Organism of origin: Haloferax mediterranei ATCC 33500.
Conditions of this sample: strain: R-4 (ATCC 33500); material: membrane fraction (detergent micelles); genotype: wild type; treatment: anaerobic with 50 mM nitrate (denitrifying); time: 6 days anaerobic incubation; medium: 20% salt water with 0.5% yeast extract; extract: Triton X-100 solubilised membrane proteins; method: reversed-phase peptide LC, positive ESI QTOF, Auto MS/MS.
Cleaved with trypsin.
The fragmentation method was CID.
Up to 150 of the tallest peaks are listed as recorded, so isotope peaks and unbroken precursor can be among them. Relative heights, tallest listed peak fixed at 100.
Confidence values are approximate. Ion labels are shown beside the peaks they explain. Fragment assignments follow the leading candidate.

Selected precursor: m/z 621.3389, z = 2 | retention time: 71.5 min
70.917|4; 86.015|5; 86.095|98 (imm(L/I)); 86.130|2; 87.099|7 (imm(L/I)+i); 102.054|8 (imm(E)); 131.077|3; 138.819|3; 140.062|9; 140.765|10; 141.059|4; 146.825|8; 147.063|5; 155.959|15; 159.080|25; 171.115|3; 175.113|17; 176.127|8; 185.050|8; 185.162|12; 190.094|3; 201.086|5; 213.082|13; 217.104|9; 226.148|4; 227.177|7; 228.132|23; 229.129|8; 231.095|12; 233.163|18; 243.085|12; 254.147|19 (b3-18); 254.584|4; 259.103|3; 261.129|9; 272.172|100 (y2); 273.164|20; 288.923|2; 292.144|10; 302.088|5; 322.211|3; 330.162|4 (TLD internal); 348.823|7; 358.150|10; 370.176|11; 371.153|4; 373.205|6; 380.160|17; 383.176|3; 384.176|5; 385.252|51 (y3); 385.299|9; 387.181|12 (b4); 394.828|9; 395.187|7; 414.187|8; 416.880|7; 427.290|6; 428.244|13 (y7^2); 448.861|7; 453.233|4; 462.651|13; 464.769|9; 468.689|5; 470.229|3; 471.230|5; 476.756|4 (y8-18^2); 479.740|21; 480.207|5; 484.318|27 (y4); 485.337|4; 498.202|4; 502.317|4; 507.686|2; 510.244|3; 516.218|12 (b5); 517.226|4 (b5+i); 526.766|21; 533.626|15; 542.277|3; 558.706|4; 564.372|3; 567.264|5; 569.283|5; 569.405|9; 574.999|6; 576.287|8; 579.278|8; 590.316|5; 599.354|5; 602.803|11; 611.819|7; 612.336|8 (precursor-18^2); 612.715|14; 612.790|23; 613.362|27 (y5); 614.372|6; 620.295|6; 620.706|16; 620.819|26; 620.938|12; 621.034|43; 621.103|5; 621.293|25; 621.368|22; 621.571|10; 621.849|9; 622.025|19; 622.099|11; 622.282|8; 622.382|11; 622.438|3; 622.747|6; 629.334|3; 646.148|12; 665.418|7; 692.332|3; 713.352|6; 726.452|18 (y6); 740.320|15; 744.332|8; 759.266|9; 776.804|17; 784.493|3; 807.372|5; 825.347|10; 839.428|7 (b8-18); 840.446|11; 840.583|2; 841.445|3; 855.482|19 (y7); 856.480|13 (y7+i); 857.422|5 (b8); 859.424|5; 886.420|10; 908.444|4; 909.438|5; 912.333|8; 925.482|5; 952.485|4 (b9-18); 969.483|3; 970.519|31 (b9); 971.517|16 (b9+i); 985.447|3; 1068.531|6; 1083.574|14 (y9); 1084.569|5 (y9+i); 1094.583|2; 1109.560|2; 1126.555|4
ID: GTLDELEVIPR [confident, 99%]
Molecular formula: C54H92N14O19
Theoretical neutral mass: 1240.6663 Da
Mass error: -2.5 ppm
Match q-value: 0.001
Measured neutral mass: 1240.663 Da